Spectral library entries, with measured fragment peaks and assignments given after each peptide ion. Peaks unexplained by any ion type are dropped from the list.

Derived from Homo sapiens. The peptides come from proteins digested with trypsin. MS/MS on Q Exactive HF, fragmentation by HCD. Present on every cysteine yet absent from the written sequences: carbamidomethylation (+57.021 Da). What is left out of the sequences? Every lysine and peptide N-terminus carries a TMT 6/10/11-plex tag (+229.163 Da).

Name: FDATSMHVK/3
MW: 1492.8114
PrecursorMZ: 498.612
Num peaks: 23
110.072 999 immonium H
120.081 93 immonium F
209.140 87 HV-CO internal
230.170 531 whole tag
237.135 34 HV internal
269.107 23 MH internal
306.705 50 y3(2+)
349.243 18 a1
376.276 452 y1
475.344 386 y2
492.266 266 b2
535.309 22 a3
563.303 136 b3
612.404 77 y3
636.356 39 a4
646.340 77 b4-H2O
664.350 133 b4
723.388 84 a5
733.372 150 b5-H2O
751.382 222 b5
854.428 55 a6
864.412 47 b6-H2O
882.423 59 b6
Est. probability: 99%

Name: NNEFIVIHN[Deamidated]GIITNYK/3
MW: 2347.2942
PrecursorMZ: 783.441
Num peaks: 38
110.072 999 immonium H
120.081 262 immonium F
136.076 41 immonium Y
223.155 33 IH-CO internal
230.170 534 whole tag
251.150 79 IH internal
253.093 135 HN[Deamidated] internal
286.140 35 N[Deamidated]GI internal
310.115 98 HN[Deamidated]G internal
344.213 69 b1
366.177 39 IHN[Deamidated] internal
376.276 273 y1
423.199 60 IHN[Deamidated]G internal
458.256 112 b2
539.339 214 y2
559.304 94 a3
587.299 593 b3
636.355 32 y3-NH3
653.382 196 y3
684.859 30 b10(2+)
706.372 160 a4
717.340 34 b4-NH3
734.367 993 b4
754.430 324 y4
819.456 187 a5
830.424 38 b5-NH3
847.451 947 b5
867.514 166 y5
918.524 72 a6
929.492 32 b6-NH3
946.520 650 b6
980.597 28 y6
1020.595 24 y7-NH3
1037.620 187 y7
1059.604 193 b7
1135.624 33 y8-NH3
1152.646 126 y8
1289.702 22 y9
Est. probability: 99%

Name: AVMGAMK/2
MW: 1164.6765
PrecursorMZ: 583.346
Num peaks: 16
230.170 999 whole tag
273.212 144 a1
301.207 264 b1
372.281 58 a2
376.276 231 y1
400.276 188 b2
507.316 66 y2
531.316 58 b3
578.354 33 y3
588.338 99 b4
631.380 38 a5
635.375 109 y4
659.375 124 b5
766.415 107 y5
790.415 37 b6
865.484 79 y6
Est. probability: 99%

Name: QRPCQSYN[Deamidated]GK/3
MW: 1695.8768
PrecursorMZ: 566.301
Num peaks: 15
112.087 82 immonium R-NH3
136.076 185 immonium Y
230.170 999 whole tag
297.682 50 b3-NH3(2+)
358.229 89 b1
376.276 236 y1
433.297 705 y2
493.756 51 b6(2+)
497.303 290 b2-NH3
548.324 240 y3
632.801 291 b8(2+)
711.388 91 y4
754.386 57 b4-NH3
798.418 70 y5
1264.593 57 b8
Est. probability: 99%